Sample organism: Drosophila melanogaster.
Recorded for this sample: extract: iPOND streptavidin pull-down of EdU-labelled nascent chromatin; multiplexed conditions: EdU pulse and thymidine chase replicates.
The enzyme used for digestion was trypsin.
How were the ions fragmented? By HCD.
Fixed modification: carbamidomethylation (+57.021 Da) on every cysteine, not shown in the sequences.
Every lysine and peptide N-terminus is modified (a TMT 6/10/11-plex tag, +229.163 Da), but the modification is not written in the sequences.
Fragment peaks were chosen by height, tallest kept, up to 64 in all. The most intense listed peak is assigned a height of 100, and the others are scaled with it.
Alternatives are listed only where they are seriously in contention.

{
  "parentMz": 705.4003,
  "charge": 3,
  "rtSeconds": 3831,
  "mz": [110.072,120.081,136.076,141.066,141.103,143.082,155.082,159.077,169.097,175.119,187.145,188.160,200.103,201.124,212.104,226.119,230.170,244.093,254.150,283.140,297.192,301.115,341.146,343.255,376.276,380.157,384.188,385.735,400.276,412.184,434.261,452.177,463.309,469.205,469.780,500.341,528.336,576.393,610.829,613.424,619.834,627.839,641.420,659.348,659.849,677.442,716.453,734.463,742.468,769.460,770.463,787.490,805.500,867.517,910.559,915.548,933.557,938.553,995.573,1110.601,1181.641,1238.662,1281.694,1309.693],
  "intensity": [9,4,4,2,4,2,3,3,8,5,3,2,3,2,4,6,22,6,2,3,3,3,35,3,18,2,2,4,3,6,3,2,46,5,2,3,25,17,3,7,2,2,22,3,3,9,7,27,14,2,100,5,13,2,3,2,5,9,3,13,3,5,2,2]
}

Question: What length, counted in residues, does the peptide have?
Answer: 18 amino acid residues.

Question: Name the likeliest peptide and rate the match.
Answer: LGQLEPAGDAGAAGTISK (confidence 0.99)

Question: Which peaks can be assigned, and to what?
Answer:
141.07	int(GT-H2O)
141.10	int(PA-CO)
143.08	int(AA)
159.08	int(GT)
169.10	int(PA)
200.10	int(AGA)
201.12	int(IS)
226.12	int(PAG)
230.17	whole tag
244.09	int(AGD)
301.12	int(GDAG)
341.15	int(PAGD)
343.26	b_1
376.28	y_1
400.28	b_2
412.18	int(PAGDA)
463.31	y_2
469.21	int(PAGDAG)
500.34	a_3
528.34	b_3
576.39	y_3
613.42	a_4
641.42	b_4
677.44	y_4
716.45	y_5-H2O
734.46	y_5
742.47	a_5
770.46	b_5
787.49	y_6-H2O
805.50	y_6
867.52	b_6
910.56	a_7
915.55	y_8-H2O
933.56	y_8
938.55	b_7
995.57	b_8
1110.60	b_9
1181.64	b_10
1238.66	b_11
1309.69	b_12

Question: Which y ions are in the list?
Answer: y1, y2, y3, y4, y5, y6 and y8.

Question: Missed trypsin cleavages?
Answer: Count: 0.